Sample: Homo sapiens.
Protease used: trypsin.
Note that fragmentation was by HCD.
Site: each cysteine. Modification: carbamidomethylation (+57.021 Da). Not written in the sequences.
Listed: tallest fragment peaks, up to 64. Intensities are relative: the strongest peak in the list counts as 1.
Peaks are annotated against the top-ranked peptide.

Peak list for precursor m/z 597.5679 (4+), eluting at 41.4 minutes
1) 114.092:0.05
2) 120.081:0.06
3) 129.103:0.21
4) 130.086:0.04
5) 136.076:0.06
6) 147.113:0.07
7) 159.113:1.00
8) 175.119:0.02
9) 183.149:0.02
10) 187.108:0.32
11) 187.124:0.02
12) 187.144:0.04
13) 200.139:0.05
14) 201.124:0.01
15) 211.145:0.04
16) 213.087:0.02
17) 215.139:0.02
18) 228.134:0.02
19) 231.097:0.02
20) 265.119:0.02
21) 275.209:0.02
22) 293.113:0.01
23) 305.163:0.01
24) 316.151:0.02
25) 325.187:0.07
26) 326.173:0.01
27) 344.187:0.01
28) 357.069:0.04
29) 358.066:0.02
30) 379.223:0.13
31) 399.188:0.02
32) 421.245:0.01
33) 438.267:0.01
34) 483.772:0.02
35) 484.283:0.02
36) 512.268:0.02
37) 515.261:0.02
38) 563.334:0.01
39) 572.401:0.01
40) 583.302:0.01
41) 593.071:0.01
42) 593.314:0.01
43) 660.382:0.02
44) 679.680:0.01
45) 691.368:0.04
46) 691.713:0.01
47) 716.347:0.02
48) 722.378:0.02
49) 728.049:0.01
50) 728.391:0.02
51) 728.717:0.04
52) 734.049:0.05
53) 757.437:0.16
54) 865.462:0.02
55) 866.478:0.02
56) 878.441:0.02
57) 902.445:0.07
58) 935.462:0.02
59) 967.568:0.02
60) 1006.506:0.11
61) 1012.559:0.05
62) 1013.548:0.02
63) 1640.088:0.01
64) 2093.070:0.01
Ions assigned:
147.113 → y1 +K
275.209 → y2 +K
1012.559 → y8
734.049 → y18³⁺
187.108 → b2 +SV
316.151 → b3 +E
902.445 → b8
935.462 → b16²⁺
129.103 → y1-H2O
130.086 → y1-NH3
399.188 → b4-H2O
512.268 → b5-H2O
159.113 → a2
187.144 → int TI-CO
213.087 → int ET-H2O
215.139 → int TI
231.097 → int ET
120.081 → immonium F
Best candidate: SVETIKEDMNVKFFNSNKKK via the M+1 peak
Probability: 0.90
Alternative assignments: none
Monoisotopic mass: 2385.2362 Da
Matched intensity: 60%
Neutral mass: 2386.242 Da (M+1 peak)
Order not shown by the fragments: S1-V2, T4-D8, M9-K12, F13-S16, N17-K18